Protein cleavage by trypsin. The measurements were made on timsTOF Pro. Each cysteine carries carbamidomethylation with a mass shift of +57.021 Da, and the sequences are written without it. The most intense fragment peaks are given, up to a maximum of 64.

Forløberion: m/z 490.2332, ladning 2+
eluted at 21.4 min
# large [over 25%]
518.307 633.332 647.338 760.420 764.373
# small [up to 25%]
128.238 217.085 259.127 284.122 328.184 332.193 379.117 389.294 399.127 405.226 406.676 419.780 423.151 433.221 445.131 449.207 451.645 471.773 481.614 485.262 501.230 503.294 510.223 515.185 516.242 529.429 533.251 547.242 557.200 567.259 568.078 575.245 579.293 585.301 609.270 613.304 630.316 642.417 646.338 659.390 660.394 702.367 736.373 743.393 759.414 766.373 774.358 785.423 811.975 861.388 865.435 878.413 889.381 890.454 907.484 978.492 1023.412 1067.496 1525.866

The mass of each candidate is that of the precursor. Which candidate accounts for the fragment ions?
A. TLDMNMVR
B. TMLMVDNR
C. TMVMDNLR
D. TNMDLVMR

D, namely TNMDLVMR.

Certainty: very high, 99%
Matched peaks:
  328.184 internal DLV
  405.226 y3
  445.131 b4-NH3
  518.307 y4
  575.245 b5
  633.332 y5
  764.373 y6
  861.388 y7-NH3
  878.413 y7